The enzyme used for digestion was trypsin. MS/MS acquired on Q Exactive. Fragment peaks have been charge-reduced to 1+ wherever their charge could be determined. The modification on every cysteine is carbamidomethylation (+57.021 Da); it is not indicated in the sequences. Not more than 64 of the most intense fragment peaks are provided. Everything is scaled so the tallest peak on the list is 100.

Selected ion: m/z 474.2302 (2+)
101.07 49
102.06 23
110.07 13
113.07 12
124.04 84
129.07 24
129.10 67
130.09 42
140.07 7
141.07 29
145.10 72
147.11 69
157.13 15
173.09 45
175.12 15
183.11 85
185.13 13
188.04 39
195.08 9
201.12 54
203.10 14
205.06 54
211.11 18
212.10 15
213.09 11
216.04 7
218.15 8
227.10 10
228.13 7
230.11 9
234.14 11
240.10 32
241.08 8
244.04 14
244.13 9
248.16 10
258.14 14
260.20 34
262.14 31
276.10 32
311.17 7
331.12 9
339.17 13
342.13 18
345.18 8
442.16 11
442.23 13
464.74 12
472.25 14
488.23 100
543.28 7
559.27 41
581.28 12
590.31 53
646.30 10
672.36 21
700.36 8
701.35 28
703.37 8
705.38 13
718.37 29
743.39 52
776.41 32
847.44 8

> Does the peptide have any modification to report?
Yes. Modification list: oxidation on M2.

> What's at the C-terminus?
Lysine (K)

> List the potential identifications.
GM[Oxidation]ALAPEDK
Chance of being right: 99%

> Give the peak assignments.
imm. E: 102.06
y1-H2O: 129.10
y1-NH3: 130.09
b2-CH4SO: 141.07
y1: 147.11
b2: 205.06
b3-CH4SO: 212.10
y2-H2O: 244.13
y2: 262.14
b3: 276.10
internal PED: 342.13
precursor-CH4SO++: 442.23
y4: 488.23
y5: 559.27
y6: 672.36
y7: 743.39

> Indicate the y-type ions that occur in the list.
y1, y2, y4, y5, y6 and y7.

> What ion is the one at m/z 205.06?
Assignment for m/z 205.06: b2, i.e. the first 2 residues (GM), charge 1+.